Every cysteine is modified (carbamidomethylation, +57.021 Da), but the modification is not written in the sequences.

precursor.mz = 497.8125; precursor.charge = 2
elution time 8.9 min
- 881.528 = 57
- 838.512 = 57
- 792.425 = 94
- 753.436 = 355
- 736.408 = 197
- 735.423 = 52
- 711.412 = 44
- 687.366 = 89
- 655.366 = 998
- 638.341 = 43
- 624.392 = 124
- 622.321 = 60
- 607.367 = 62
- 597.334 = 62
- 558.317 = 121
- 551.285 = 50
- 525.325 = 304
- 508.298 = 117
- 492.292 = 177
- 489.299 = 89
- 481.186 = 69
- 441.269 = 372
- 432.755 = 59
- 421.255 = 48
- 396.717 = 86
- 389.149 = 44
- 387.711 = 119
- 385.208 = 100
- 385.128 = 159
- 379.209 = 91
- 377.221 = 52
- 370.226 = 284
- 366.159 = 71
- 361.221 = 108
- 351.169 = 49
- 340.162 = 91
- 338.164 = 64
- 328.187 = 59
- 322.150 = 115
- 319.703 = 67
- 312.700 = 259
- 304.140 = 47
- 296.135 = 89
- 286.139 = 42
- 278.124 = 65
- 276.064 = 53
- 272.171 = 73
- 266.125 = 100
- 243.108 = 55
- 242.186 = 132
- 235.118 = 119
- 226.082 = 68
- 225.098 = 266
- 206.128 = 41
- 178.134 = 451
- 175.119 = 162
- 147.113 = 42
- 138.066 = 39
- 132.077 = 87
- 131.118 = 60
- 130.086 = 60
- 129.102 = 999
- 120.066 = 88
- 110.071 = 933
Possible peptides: {"IKEVPRPR": "confident"}
Molecular formula: C44H79N15O11
Calculated monoisotopic mass: 993.6083 Da
Precursor error: +2.1 ppm
Explained intensity: 26%
Bonds covered: 6 of 7
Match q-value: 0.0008
From protein: NADPH:adrenodoxin oxidoreductase, mitochondrial (FDXR, P22570)
Residues: 266-273
Residues whose order the peaks leave open: P5-R6
Fragment assignments: [(175.119, "y(1)"), (242.186, "b(2)"), (272.171, "y(2)"), (312.700, "y(5)(2+)"), (377.221, "y(6)(2+)"), (432.755, "y(7)-NH3(2+)"), (441.269, "y(7)(2+)"), (489.299, "precursor-NH3(2+)"), (508.298, "y(4)-NH3"), (525.325, "y(4)"), (607.367, "y(5)-NH3"), (624.392, "y(5)"), (735.423, "y(6)-H2O"), (736.408, "y(6)-NH3"), (753.436, "y(6)"), (881.528, "y(7)")]
Probably mixed in: TTHPHFVR, charge 2, m/z 497.76; its peaks: b(3) 340.162, y(3) 421.255, y(4) 558.317, y(5) 655.366, y(6) 792.425

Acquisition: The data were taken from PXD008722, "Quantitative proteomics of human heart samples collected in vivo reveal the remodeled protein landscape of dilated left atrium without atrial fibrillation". The sample material stems from Homo sapiens. Recorded for this sample: material: right atrium biopsy; clinical group: mitral valve regurgitation; fraction: 6. Digestion enzyme: trypsin. Data were collected with HCD fragmentation on Q Exactive.